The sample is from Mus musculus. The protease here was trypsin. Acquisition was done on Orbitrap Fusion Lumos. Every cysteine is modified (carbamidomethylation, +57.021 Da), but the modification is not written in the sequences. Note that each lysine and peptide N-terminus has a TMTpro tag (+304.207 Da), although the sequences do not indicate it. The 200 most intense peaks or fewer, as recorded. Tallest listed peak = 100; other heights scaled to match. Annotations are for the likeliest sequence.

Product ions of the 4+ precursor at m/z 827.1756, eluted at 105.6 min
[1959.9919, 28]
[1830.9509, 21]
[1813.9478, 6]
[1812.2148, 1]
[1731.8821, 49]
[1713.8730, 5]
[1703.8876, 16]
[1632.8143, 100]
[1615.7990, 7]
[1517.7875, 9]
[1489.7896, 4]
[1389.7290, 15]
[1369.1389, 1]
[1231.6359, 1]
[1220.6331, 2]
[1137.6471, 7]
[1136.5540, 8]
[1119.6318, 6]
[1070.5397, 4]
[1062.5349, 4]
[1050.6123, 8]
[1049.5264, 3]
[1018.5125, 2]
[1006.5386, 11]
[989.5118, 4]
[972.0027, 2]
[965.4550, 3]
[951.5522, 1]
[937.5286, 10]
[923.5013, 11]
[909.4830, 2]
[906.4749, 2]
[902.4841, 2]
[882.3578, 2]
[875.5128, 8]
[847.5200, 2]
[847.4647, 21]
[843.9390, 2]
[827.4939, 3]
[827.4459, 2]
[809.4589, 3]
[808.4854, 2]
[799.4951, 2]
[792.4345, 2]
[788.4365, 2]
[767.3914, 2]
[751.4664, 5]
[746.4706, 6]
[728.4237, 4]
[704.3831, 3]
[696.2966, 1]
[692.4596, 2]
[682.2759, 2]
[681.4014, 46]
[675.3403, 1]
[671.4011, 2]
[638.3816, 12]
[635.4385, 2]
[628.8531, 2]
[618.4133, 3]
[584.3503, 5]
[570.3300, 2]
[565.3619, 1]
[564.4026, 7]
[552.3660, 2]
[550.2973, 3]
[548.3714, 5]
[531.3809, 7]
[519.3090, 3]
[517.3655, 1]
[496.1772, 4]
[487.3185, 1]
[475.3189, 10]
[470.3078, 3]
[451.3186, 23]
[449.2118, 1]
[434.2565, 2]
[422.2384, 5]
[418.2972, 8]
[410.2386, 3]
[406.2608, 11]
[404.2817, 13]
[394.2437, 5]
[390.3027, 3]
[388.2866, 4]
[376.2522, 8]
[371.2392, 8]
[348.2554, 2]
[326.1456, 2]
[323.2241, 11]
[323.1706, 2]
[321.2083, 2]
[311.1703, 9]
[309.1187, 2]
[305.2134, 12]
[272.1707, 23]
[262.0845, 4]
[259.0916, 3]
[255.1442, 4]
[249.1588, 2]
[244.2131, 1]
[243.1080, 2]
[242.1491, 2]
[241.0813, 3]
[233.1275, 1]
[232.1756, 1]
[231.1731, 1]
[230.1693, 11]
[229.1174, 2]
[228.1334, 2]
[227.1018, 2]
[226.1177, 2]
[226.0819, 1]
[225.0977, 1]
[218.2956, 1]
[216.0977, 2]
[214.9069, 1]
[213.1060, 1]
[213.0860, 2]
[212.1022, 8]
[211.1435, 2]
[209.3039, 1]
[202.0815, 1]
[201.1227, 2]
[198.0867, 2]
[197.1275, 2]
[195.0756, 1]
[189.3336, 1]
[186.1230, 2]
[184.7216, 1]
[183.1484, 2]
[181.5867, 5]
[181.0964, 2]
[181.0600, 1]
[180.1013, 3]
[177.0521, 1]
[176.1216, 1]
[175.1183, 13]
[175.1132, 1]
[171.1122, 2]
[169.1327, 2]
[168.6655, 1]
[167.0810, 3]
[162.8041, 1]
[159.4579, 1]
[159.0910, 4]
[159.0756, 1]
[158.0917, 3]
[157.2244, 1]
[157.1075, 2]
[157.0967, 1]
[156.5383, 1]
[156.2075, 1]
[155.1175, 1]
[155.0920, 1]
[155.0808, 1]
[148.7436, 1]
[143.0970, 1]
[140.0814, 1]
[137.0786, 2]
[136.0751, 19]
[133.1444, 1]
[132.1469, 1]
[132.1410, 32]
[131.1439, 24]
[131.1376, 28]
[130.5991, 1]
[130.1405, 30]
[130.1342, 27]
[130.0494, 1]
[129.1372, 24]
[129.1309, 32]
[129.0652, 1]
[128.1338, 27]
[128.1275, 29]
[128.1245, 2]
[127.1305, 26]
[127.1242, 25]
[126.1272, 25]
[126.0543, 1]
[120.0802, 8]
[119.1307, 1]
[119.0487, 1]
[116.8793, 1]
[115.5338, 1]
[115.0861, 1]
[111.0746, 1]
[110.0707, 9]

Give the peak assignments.
y1 (175.12) | y2 (272.17) | y3 (371.24) | y3++ (186.12) | y4 (470.31) | y5 (584.35) | y6 (681.40) | y7 (809.46) | y8 (923.50) | y9 (1070.54) | b1 (376.25) | b2 (475.32) | b3 (638.38) | b4 (751.47) | b5 (808.49) | b6 (937.53) | b7 (1050.61) | b8 (1137.65) | b10 (1389.73) | b11 (1517.79) | b12 (1632.81) | b13 (1731.88) | b14 (1830.95) | b15 (1959.99) | y1-H2O (157.11) | y1-NH3 (158.09) | y2-NH3 (255.14) | y7-NH3 (792.43) | y8-NH3 (906.47) | y9-CH4SO (1006.54) | b8-H2O (1119.63) | b9-H2O++ (628.85) | b12-NH3 (1615.80) | b13-H2O (1713.87) | a1 (348.26) | a11 (1489.79) | a13 (1703.89) | internal VP-CO (169.13) | internal LG (171.11) | internal VP (197.13) | internal LS (201.12) | internal PN (212.10) | internal SH (225.10) | internal QP (226.12) | internal VE (229.12) | internal NQ (243.11) | internal M[+15.9949]N (262.08) | internal PNV (311.17) | internal PNVV (410.24) | internal HDQD (496.18) | imm(H) (110.07) | imm(Y) (136.08) | intact tag (305.21) | reporter ion (126.13) | reporter ion (127.12) | reporter ion (127.13) | reporter ion (128.12) | reporter ion (128.13) | reporter ion (128.13) | reporter ion (129.13) | reporter ion (129.14) | reporter ion (130.13) | reporter ion (130.14) | reporter ion (131.14) | reporter ion (131.14) | reporter ion (132.14) | reporter ion (132.15) | reporter ion (133.14) | imm(H) isotope (111.07) | imm(Y) isotope (137.08) | y1 isotope (176.12) | internal PN isotope (213.11)

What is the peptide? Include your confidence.
AVYLGELSHDQDVVEYIM[+15.9949]NQPNVVPR [99%]

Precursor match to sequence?
The theoretical value, m/z 827.1753, yields a relative error of +0.3 ppm.

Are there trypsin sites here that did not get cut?
No missed sites.

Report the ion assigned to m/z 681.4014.
You are looking at y6 at m/z 681.4014, which corresponds to the last 6 residues (PNVVPR), charge 1+.